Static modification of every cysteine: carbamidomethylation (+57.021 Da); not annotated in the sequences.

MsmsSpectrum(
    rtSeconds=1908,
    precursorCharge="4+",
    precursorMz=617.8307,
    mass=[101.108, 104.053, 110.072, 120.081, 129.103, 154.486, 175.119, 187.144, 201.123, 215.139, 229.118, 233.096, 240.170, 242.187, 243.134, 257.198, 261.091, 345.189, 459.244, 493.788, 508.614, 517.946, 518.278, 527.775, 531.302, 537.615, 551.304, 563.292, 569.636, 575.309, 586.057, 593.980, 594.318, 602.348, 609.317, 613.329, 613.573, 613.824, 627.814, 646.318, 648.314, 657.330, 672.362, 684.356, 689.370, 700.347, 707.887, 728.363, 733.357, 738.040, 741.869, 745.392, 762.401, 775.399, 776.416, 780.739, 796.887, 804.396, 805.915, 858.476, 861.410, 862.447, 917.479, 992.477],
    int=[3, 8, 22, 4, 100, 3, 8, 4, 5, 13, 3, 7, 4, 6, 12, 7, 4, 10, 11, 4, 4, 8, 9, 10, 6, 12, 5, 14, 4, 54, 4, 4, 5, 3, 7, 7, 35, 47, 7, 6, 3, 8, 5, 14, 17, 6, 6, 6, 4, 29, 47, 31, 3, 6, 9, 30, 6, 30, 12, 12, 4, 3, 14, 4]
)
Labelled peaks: 175.119 is y(1) +R | 531.302 is y(4) +NKN | 689.370 is y(6) +SA | 345.189 is y(6)++ | 804.396 is y(7) +D | 917.479 is y(8) +I | 459.244 is y(8)++ | 527.775 is y(9)++ +H | 563.292 is y(10)++ +A | 627.814 is y(11)++ +E | 684.356 is y(12)++ +L | 741.869 is y(13)++ +D | 805.915 is y(14)++ +K | 537.615 is y(14)+++ | 575.309 is y(15)+++ +L | 657.330 is y(17)+++ +MD | 700.347 is y(18)+++ +E | 738.040 is y(19)+++ +L | 780.739 is y(20)+++ +K | 257.198 is b(2) +KK | 129.103 is b(2)++ | 745.392 is b(6) | 858.476 is b(7) +L | 493.788 is b(8)++ +K | 551.304 is b(9)++ +D | 672.362 is b(11)++ +LE | 707.887 is b(12)++ +A | 776.416 is b(13)++ +H | 517.946 is b(13)+++ | 593.980 is b(15)+++ +ID | 733.357 is y(13)-NH3++ | 240.170 is b(2)-NH3 | 728.363 is b(6)-NH3 | 101.108 is a(1) | 613.329 is parent-H2O++++ | 613.573 is parent-NH3++++ | 201.123 is internal-DL-CO | 215.139 is internal-LE-CO | 229.118 is internal-DL | 233.096 is internal-EM-CO | 242.187 is internal-KL | 243.134 is internal-LE | 261.091 is internal-EM | 104.053 is M immonium | 110.072 is H immonium | 518.278 is b(13)+++ 13C | 594.318 is b(15)+++ 13C | 613.824 is parent-NH3++++ 13C
Best hit: KKLEMDLKDLEAHIDSANKNR
Posterior probability: 99%
Monoisotopic mass: 2467.2853 Da
Mass error: +3.4 ppm
Share of listed intensity explained: 91%
Bonds covered: 16 of 20
From protein: Myosin-9 (MYH9, P35579)
Position in protein: 1613-1633
Measured neutral mass: 2467.294 Da
Order not shown by the fragments: M5-D6, S16-A17, N18-N20

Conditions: Sampled organism(s): Homo sapiens. Adenoviral p130Cas WT/15F overexpression in HUVECs, anti-p130Cas or IgG immunoprecipitation, on-bead trypsin elution, C18 StageTip; nanoLC (40 min C18 gradient) Q Exactive positive DDA top12, MaxQuant label-free quantification. Sample details: strain: HUVEC; material: endothelial cell lysate immunoprecipitate; treatment: untreated; time: 0 min; method: nanoLC-MS/MS Q Exactive, label-free DDA. Digestion of the proteins employed trypsin. Tandem mass spectra were obtained by HCD.